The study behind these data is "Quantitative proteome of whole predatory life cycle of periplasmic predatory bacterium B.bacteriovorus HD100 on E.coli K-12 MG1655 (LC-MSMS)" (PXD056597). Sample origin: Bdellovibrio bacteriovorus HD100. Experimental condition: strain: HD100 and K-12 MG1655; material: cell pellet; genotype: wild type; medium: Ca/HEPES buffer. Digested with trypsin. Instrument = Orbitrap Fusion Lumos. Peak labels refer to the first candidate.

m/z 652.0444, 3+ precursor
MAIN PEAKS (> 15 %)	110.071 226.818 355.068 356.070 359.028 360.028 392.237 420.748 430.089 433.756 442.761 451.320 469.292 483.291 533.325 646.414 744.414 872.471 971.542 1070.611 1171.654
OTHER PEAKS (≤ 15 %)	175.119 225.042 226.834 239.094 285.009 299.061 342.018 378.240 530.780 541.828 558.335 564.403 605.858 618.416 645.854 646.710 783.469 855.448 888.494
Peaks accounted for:
mz,ion
175.119,y(1)+ +R
558.335,y(5)+
744.414,y(6)+ +W
872.471,y(7)+ +Q
971.542,y(8)+ +V
1070.611,y(9)+ +V
1171.654,y(10)+ +T
533.325,b(2)+ +(tmtpro)-EV
646.414,b(3)+ +L
783.469,b(4)+ +H
392.237,b(4)++
442.761,b(5)++ +T
541.828,b(7)++ +VV
605.858,b(8)++ +Q
855.448,y(7)-NH3+
645.854,y(11)-H2O++
433.756,b(5)-H2O++
483.291,b(6)-H2O++
618.416,a(3)+
110.071,imm. H
Leading candidate: (tmtpro)-EVLHTVVQWQLAAR (confident)
Molecular formula: C83[13C]7H145N23[15N]2O23
Monoisotopic mass: 1953.1121 Da
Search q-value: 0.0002
Species: Bdellovibrio bacteriovorus